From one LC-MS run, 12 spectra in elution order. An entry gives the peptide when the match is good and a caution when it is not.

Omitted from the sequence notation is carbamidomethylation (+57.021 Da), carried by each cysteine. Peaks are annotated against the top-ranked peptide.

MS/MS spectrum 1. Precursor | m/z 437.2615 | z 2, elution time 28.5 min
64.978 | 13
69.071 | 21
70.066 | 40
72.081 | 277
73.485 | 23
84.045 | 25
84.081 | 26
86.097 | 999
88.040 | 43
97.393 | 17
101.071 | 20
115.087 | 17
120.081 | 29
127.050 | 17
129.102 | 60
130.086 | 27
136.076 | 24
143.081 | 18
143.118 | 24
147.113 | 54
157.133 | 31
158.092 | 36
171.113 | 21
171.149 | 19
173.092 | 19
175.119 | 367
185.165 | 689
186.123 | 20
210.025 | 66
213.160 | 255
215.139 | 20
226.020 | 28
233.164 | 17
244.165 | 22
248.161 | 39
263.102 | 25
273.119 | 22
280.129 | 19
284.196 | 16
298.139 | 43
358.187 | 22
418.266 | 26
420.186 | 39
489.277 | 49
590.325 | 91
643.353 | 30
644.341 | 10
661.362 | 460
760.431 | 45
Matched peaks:
175.12	y(1) +R
489.28	y(4) +SNL
590.33	y(5) +T
661.36	y(6) +A
760.43	y(7) +V
213.16	b(2) +IV
284.20	b(3) +A
158.09	y(1)-17
643.35	y(6)-18
644.34	y(6)-17
185.17	a(2)
143.12	int. VA-28
171.11	int. VA
173.09	int. AT
72.08	imm V
86.10	imm L/I
Candidates:
  IVATSNLR, firm, 98%
Cleavages seen: 5 of 7; Species: Porites lobata; Precursor neutral mass: 872.508 Da

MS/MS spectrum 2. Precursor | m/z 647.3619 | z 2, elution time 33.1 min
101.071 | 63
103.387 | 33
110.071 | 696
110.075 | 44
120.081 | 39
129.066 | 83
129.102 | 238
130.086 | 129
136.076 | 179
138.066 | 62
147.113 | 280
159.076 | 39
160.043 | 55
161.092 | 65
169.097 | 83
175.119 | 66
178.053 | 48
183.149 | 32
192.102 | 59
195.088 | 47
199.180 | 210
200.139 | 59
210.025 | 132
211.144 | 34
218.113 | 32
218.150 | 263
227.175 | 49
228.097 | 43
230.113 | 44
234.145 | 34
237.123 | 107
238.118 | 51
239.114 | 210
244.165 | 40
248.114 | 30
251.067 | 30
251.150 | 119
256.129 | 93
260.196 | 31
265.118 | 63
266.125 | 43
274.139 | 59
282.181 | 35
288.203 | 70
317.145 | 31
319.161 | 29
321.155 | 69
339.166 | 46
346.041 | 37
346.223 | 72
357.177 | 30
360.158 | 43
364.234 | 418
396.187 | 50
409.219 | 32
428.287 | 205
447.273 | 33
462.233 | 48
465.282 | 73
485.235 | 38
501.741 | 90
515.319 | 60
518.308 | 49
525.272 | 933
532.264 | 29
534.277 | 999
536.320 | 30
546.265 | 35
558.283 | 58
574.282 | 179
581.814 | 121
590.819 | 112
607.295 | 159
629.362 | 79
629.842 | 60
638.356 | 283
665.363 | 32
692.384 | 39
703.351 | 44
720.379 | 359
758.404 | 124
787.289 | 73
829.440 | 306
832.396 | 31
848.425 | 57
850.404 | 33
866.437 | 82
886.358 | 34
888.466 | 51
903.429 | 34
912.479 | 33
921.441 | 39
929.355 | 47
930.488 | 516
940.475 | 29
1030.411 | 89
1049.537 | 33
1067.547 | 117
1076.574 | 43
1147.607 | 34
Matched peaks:
147.11	y(1) +K
218.15	y(2) +A
428.29	y(4) +PL
515.32	y(5) +S
629.36	y(6) +N
758.40	y(7) +E
829.44	y(8) +A
930.49	y(9) +T
1067.55	y(10) +H
534.28	y(10)(2+)
590.82	y(11)(2+) +L
227.18	b(2) +LL
364.23	b(3) +H
465.28	b(4) +T
536.32	b(5) +A
665.36	b(6) +E
866.44	b(8) +NS
1076.57	b(10) +PL
1147.61	b(11) +A
129.10	y(1)-18
130.09	y(1)-17
200.14	y(2)-18
912.48	y(9)-18
1049.54	y(10)-18
525.27	y(10)-18(2+)
581.81	y(11)-18(2+)
346.22	b(3)-18
447.27	b(4)-18
518.31	b(5)-18
848.43	b(8)-18
199.18	a(2)
638.36	precursor-18(2+)
183.15	int. PL-28
211.14	int. PL
239.11	int. HT
251.15	int. LH
282.18	int. PLA
110.07	imm H
Candidates:
  LLHTAENSPLAK, firm, 99%
Cleavages seen: 10 of 11; Species: Porites lobata; Precursor neutral mass: 1292.709 Da

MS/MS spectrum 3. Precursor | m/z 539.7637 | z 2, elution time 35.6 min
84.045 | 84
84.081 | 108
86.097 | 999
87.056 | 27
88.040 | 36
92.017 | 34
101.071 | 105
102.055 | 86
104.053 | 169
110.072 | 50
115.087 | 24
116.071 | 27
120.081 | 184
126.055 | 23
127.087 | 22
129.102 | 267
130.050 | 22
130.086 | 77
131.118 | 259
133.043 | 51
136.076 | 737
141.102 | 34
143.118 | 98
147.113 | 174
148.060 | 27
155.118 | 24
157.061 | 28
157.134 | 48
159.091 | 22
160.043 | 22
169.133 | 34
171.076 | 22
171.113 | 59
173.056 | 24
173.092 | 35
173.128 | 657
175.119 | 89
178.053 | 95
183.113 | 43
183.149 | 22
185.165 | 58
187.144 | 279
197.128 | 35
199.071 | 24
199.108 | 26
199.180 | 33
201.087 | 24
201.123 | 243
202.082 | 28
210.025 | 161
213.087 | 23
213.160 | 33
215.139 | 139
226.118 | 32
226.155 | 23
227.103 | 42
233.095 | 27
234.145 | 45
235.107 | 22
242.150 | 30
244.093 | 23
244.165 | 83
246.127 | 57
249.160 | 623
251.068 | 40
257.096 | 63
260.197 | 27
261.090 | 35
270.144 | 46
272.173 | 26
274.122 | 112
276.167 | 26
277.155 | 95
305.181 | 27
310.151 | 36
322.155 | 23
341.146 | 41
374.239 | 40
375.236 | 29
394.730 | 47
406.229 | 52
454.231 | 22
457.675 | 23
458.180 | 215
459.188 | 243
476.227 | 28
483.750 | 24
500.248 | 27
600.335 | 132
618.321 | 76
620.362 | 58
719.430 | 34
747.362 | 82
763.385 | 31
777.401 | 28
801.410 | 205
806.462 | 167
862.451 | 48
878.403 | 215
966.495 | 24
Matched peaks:
175.12	y(1) +R
375.24	y(3) +LS
618.32	y(5) +NE
747.36	y(6) +E
878.40	y(7) +M
201.12	b(2) +TV
183.11	b(2)-18
173.13	a(2)
84.05	imm E-18
86.10	imm L/I
87.06	imm N
102.06	imm E
104.05	imm M
Candidates:
  TVMENELSR, fair, 65%
  other, speculative, 35%
Precursor neutral mass: 1077.513 Da

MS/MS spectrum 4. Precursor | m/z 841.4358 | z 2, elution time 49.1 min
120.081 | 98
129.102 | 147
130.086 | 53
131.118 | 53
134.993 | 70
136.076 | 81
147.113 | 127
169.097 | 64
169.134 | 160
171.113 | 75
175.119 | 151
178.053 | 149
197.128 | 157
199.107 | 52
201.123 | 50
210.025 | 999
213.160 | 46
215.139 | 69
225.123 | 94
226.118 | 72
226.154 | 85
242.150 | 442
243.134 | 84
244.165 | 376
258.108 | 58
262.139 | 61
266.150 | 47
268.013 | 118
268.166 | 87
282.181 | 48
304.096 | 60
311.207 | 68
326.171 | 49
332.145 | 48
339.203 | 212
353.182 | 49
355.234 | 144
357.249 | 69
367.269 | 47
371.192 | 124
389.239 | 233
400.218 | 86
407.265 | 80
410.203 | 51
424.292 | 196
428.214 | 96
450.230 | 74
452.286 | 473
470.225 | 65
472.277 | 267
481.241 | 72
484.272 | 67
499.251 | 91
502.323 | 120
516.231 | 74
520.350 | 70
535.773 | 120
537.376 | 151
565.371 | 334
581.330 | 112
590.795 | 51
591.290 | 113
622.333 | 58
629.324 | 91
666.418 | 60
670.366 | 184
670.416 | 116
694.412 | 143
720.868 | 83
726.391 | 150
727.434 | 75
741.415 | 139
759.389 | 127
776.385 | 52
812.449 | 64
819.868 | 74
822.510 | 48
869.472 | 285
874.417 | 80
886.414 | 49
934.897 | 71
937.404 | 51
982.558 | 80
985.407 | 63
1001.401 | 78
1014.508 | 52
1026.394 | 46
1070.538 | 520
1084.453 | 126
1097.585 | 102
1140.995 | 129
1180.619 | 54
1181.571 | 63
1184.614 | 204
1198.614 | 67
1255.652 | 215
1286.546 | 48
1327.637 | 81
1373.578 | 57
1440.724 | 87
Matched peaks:
175.12	y(1) +R
622.33	y(6)
759.39	y(7) +H
874.42	y(8) +D
1070.54	y(10) +PV
535.77	y(10)(2+)
1327.64	y(12) +EQ
1440.72	y(13) +L
720.87	y(13)(2+)
242.15	b(2) +IQ
355.23	b(3) +L
484.27	b(4) +E
371.19	y(7)-18(2+)
1181.57	y(11)-17
590.80	y(11)-18(2+)
591.29	y(11)-17(2+)
776.39	y(14)-17(2+)
225.12	b(2)-17
499.25	int. QLEQ
120.08	imm F
Candidates:
  IQLEQPVDHATAFGR, firm, 99%
Cleavages seen: 8 of 14; Species: Porites lobata; Precursor neutral mass: 1680.857 Da

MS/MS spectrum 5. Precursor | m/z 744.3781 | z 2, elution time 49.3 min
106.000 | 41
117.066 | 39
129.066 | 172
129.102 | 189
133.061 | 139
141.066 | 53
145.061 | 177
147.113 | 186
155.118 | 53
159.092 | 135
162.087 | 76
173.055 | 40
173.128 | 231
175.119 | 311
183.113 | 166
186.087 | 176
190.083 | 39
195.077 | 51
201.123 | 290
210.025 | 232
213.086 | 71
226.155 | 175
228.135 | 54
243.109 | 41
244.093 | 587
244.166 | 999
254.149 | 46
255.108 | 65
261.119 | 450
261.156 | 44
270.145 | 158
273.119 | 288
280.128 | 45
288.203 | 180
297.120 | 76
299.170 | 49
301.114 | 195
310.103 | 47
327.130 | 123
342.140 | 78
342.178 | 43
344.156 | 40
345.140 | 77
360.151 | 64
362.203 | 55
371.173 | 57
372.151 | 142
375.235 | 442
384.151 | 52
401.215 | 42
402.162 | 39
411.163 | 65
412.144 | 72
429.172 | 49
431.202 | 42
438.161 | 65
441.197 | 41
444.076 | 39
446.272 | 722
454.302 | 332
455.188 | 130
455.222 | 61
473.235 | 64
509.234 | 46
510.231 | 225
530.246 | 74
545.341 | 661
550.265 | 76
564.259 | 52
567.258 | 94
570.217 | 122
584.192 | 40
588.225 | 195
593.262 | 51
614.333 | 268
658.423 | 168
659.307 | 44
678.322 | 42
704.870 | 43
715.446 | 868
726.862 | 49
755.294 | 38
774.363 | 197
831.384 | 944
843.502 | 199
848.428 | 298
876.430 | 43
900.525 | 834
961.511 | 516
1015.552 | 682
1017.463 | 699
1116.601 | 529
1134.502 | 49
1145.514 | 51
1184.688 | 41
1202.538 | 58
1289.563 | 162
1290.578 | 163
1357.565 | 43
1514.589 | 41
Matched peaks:
175.12	y(1) +R
288.20	y(2) +L
658.42	y(6)
715.45	y(7) +G
843.50	y(9) +GA
900.53	y(10) +G
145.06	b(2) +GS
588.23	b(7)
570.22	b(7)-18
755.29	b(10)-18
117.07	a(2)
Candidates:
  GSSN[+0.9840]PSGGGAGGSIILR, tentative, 60%
  other, tentative, 40%
Precursor neutral mass: 1486.742 Da

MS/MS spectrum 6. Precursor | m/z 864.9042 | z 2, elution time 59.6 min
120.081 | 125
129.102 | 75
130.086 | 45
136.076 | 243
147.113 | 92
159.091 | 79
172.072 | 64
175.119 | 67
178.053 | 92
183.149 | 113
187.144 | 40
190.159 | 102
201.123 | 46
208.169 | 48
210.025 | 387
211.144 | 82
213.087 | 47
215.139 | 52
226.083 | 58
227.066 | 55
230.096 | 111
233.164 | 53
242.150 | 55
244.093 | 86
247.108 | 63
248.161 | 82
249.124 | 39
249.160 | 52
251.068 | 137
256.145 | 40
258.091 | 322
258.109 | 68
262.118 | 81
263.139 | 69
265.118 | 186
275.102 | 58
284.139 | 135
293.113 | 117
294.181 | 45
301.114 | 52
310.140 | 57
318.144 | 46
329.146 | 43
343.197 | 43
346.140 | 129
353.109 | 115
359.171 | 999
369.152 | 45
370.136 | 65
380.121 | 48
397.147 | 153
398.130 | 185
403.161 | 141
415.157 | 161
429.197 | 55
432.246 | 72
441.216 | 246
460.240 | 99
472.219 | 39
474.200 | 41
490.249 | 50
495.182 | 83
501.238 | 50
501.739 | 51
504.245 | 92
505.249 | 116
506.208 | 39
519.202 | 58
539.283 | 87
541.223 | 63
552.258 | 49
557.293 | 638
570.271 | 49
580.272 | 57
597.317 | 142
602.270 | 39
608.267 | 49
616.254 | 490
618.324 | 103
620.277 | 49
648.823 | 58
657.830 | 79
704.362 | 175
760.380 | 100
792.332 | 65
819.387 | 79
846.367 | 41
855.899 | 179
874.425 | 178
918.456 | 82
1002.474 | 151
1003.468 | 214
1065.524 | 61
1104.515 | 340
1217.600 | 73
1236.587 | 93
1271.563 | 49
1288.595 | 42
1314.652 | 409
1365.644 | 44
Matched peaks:
147.11	y(1) +K
248.16	y(2) +T
460.24	y(4) +PD
557.29	y(5) +P
704.36	y(6) +F
819.39	y(7) +D
918.46	y(8) +V
1065.52	y(9) +F
1236.59	y(11) +GN
293.11	b(2) +EY
129.10	y(1)-18
130.09	y(1)-17
539.28	y(5)-18
275.10	b(2)-18
346.14	b(3)-18
403.16	b(4)-18
474.20	b(5)-18
792.33	b(8)-18
265.12	a(2)
310.14	int. PPD
120.08	imm F
136.08	imm Y
Candidates:
  EYAGAGNFVDFPPDTK as its M+1 isotope, firm, 99%
Cleavages seen: 10 of 15; Species: Porites lobata; Precursor neutral mass: 1727.794 Da (M+1 peak)

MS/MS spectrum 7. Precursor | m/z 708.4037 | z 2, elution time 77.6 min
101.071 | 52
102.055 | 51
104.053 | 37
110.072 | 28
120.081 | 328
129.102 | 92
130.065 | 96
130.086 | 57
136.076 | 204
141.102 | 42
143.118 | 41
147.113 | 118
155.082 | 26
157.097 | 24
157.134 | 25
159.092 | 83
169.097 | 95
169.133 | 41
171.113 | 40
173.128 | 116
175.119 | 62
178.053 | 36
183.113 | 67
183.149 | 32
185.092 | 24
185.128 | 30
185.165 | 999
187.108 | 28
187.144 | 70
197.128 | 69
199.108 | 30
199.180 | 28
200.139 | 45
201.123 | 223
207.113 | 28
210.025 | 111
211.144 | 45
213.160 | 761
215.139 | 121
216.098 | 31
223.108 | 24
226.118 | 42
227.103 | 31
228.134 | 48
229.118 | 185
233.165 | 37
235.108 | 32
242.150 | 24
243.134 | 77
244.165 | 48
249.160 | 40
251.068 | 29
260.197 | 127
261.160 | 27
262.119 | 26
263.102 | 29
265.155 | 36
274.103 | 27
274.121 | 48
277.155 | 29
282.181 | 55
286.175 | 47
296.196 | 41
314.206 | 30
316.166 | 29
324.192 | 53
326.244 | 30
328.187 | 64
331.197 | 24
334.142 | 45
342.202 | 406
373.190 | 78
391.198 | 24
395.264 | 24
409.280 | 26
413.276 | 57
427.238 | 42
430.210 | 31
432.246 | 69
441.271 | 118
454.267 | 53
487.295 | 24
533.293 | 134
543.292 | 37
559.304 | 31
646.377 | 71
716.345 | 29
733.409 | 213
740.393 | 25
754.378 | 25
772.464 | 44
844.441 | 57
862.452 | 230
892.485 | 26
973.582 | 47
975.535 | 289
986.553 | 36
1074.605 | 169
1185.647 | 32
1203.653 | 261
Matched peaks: none made
Candidates: no reliable match
Precursor neutral mass: 1414.793 Da

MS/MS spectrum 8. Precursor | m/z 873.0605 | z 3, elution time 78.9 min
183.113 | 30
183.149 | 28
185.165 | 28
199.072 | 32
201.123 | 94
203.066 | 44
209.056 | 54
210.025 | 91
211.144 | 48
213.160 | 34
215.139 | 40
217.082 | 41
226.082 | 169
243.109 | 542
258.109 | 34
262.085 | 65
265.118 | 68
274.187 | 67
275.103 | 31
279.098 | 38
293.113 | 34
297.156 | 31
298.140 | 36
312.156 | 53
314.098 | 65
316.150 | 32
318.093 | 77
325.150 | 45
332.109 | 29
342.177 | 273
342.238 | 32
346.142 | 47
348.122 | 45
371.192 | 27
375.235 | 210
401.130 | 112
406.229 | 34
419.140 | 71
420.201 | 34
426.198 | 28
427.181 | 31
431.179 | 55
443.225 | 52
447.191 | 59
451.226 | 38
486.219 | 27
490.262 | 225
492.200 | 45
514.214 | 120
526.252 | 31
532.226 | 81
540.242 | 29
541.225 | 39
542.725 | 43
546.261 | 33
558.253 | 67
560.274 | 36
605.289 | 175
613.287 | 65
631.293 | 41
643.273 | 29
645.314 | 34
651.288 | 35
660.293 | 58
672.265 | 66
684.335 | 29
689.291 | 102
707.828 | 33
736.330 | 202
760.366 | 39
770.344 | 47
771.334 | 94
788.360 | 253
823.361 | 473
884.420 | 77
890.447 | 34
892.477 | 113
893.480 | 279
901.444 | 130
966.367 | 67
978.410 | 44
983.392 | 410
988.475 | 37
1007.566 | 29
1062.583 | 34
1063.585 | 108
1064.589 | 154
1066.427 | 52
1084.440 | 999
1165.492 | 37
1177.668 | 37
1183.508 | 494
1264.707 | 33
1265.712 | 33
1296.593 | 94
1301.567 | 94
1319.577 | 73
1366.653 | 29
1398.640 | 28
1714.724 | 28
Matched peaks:
274.19	y(2) +VR
375.24	y(3) +T
490.26	y(4) +D
605.29	y(5) +D
736.33	y(6) +M
823.36	y(7) +S
983.39	y(8) +C
492.20	y(8)(2+)
1084.44	y(9) +T
542.73	y(9)(2+)
1183.51	y(10) +V
1296.59	y(11) +L
1714.72	y(15)
243.11	b(2) +NQ
342.18	b(3) +V
443.23	b(4) +T
558.25	b(5) +D
689.29	b(6) +M
788.36	b(7) +V
901.44	b(8) +L
988.48	b(9) +S
1319.58	b(12) +DDT
966.37	y(8)-17
1066.43	y(9)-18
1165.49	y(10)-18
226.08	b(2)-17
325.15	b(3)-17
426.20	b(4)-17
540.24	b(5)-18
541.23	b(5)-17
672.27	b(6)-17
770.34	b(7)-18
771.33	b(7)-17
884.42	b(8)-17
1301.57	b(12)-18
760.37	a(7)
183.11	int. VT-18
185.17	int. VL-28
199.07	int. TD-18
201.12	int. VT
203.07	int. SD
213.16	int. VL
215.14	int. TL
217.08	int. TD
262.09	int. TC
298.14	int. VTD-18
314.10	int. DDT-18
316.15	int. VTD
318.09	int. SDD
332.11	int. DDT
346.14	int. DMV
348.12	int. TDM
419.14	int. SDDT
431.18	int. LSDD
447.19	int. VTDM
Candidates:
  NQVTDMVLSDDTLVTCSMDDTVR as its M+2 isotope, firm, 99%
Cleavages seen: 18 of 22; Species: Porites lobata; Precursor neutral mass: 2616.160 Da (M+2 peak)

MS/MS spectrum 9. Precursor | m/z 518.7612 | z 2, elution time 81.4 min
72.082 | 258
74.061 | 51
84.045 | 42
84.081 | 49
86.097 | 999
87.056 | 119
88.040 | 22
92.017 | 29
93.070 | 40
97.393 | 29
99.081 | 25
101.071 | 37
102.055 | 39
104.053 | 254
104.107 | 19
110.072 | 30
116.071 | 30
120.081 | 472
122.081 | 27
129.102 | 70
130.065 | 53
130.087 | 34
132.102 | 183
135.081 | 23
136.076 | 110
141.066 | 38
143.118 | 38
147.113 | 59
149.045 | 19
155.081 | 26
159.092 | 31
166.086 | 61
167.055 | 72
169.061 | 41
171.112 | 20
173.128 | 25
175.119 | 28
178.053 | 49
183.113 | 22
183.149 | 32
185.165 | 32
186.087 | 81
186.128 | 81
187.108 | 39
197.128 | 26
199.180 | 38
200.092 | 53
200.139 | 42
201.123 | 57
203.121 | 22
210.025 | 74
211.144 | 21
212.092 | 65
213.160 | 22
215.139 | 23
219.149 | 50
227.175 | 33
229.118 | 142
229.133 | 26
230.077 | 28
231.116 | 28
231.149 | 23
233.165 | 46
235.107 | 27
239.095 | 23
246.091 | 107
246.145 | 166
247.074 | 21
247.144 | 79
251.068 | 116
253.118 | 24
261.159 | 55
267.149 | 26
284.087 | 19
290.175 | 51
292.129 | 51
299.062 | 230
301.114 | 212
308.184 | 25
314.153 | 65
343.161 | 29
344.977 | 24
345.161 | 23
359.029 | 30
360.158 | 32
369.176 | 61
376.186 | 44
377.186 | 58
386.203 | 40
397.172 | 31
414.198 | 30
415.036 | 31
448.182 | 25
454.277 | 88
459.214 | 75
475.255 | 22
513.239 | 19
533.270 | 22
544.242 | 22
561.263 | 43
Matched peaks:
132.10	y(1) +I
246.15	y(2) +N
377.19	y(3) +M
186.09	b(2) +AN
301.11	b(3) +D
414.20	b(4) +I
561.26	b(5) +F
229.12	y(2)-17
360.16	y(3)-17
169.06	b(2)-17
284.09	b(3)-17
397.17	b(4)-17
544.24	b(5)-17
386.20	a(4)
533.27	a(5)
203.12	int. VM-28
219.15	int. FV-28
230.08	int. ND
231.12	int. VM
233.17	int. IF-28
246.09	int. MN
247.14	int. FV
261.16	int. IF
343.16	int. NDI
345.16	int. VMN
376.19	int. DIF
475.26	int. DIFV
72.08	imm V
86.10	imm L/I
87.06	imm N
88.04	imm D
104.05	imm M
120.08	imm F
Candidates:
  ANDIFVMNI, firm, 99%
Cleavages seen: 7 of 8; Species: Porites lobata; Precursor neutral mass: 1035.508 Da

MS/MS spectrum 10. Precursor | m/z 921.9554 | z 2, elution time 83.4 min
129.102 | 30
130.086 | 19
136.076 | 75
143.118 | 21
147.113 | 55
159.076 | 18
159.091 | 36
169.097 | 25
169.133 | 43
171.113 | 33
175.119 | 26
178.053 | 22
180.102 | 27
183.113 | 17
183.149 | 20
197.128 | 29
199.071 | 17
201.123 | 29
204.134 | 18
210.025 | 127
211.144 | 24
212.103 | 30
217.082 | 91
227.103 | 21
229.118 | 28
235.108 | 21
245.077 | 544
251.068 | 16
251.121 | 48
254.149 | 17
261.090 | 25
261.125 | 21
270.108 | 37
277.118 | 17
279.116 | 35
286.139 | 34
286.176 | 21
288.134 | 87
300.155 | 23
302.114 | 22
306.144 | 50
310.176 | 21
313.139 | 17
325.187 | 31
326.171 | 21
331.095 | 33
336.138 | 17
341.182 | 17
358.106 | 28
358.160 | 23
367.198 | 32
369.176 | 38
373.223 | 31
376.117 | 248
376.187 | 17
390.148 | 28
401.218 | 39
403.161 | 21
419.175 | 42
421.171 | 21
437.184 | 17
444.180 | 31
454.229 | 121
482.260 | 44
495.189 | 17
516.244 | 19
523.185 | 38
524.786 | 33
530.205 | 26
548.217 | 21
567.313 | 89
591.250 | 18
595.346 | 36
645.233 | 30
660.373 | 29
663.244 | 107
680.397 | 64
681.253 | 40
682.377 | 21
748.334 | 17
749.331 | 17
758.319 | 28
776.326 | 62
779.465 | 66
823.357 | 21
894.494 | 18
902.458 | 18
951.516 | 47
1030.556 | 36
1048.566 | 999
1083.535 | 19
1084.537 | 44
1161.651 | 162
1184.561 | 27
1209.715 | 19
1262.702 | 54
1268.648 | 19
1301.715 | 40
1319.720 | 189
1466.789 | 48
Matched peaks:
147.11	y(1) +K
310.18	y(2) +Y
367.20	y(3) +G
454.23	y(4) +S
567.31	y(5) +L
680.40	y(6) +L
779.47	y(7) +V
894.49	y(8) +D
951.52	y(9) +G
1048.57	y(10) +P
524.79	y(10)(2+)
1161.65	y(11) +L
1262.70	y(12) +T
1319.72	y(13) +G
1466.79	y(14) +F
245.08	b(2) +DE
376.12	b(3) +M
523.19	b(4) +F
681.25	b(6) +GT
129.10	y(1)-18
130.09	y(1)-17
1030.56	y(10)-18
1301.72	y(13)-18
358.11	b(3)-18
663.24	b(6)-18
776.33	b(7)-18
217.08	a(2)
495.19	a(4)
159.08	int. GT
183.11	int. LS-18
183.15	int. LP-28
201.12	int. LS
211.14	int. LP
251.12	int. MF-28
261.09	int. EM
270.11	int. PGD
279.12	int. MF
288.13	int. FGT-18
306.14	int. FGT
336.14	int. MFG
369.18	int. PGDV
437.18	int. MFGT
482.26	int. PGDVL
595.35	int. PGDVLL
136.08	imm Y
Candidates:
  DEMFGTLPGDVLLSGYK as its M+1 isotope, firm, 99%
Cleavages seen: 15 of 16; Species: Porites lobata; Precursor neutral mass: 1841.896 Da (M+1 peak)

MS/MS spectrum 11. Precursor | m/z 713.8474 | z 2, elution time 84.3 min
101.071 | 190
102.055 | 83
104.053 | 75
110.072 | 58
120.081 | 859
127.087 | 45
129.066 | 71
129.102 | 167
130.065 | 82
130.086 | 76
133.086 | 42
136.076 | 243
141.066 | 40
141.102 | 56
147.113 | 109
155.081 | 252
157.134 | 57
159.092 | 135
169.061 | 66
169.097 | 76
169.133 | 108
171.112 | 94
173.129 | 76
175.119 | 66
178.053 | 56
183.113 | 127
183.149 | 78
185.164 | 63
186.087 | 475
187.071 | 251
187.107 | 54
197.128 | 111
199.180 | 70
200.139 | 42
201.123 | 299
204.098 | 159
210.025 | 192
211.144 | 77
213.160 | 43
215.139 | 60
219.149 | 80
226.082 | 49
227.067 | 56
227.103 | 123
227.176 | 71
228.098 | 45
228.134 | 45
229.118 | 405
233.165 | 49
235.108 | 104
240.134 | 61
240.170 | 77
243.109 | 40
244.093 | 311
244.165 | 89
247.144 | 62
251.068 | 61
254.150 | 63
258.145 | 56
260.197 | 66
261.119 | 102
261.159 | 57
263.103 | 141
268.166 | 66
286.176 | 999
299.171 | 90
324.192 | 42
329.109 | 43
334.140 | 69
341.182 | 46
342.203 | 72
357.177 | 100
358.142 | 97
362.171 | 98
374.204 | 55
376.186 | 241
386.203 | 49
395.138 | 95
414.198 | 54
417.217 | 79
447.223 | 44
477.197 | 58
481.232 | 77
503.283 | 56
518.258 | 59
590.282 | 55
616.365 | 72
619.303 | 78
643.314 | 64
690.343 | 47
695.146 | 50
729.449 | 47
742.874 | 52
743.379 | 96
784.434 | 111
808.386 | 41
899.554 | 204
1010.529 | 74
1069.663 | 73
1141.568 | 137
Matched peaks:
204.10	y(2) +QG
261.12	y(3) +G
374.20	y(4) +L
518.26	y(6) +GS
619.30	y(7) +T
690.34	y(8) +A
229.12	b(2) +LD
376.19	b(3) +F
590.28	b(5) +VD
808.39	b(7) +FA
186.09	y(2)-18
187.07	y(2)-17
243.11	y(3)-18
244.09	y(3)-17
357.18	y(4)-17
201.12	a(2)
240.13	int. GSL-18
258.15	int. GSL
299.17	int. LGQ
334.14	int. DFA
362.17	int. DFV
386.20	int. SLGQ
477.20	int. DFVD
101.07	imm Q
120.08	imm F
Candidates:
  LDFVDFATGSLGQG, firm, 99%
Cleavages seen: 9 of 13; Precursor neutral mass: 1425.680 Da

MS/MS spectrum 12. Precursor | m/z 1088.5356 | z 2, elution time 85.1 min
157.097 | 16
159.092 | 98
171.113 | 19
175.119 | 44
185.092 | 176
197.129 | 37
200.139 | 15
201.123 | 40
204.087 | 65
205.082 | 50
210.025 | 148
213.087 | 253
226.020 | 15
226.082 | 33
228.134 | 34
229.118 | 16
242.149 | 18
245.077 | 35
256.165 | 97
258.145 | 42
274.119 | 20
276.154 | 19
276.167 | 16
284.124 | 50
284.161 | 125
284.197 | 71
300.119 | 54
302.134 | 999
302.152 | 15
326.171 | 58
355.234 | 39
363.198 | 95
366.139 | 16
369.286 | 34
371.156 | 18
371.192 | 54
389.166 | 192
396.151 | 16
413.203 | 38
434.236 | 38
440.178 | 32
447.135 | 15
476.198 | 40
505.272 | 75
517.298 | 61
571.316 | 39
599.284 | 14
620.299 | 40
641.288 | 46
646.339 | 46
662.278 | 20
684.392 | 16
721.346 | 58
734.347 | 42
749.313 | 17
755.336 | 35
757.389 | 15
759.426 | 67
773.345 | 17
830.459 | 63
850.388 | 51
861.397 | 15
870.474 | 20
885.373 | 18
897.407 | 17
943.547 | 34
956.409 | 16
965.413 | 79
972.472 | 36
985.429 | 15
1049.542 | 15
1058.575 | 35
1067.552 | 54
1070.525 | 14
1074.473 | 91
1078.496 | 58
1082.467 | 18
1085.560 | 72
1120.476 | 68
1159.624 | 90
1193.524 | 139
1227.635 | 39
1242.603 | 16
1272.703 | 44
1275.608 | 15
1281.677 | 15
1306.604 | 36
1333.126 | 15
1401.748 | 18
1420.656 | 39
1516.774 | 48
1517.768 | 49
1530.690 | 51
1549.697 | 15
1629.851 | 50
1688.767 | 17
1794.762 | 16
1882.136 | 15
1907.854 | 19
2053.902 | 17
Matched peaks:
276.15	y(2) +EK
517.30	y(4) +LQ
646.34	y(5) +E
759.43	y(6) +L
830.46	y(7) +A
943.55	y(8) +L
1058.58	y(9) +D
1159.62	y(10) +T
1272.70	y(11) +L
1401.75	y(12) +E
1516.77	y(13) +D
1629.85	y(14) +L
258.15	y(2)-18
213.09	b(2)-18
641.29	b(6)-18
1517.77	y(13)+i
Candidates:
  ETNSNLDELTDLALELQEK as its M+1 isotope, firm, 98%
Cleavages seen: 12 of 18; Species: Porites lobata; Precursor neutral mass: 2175.057 Da (M+1 peak)

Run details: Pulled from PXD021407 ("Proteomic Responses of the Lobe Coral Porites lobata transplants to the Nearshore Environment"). The sample was obtained from Porites lobata. The sample: material: coral fragment; extract: host S9 post-mitochondrial protein fraction, tryptic digest. Digest: trypsin. Instrument: Q Exactive; fragmentation: HCD.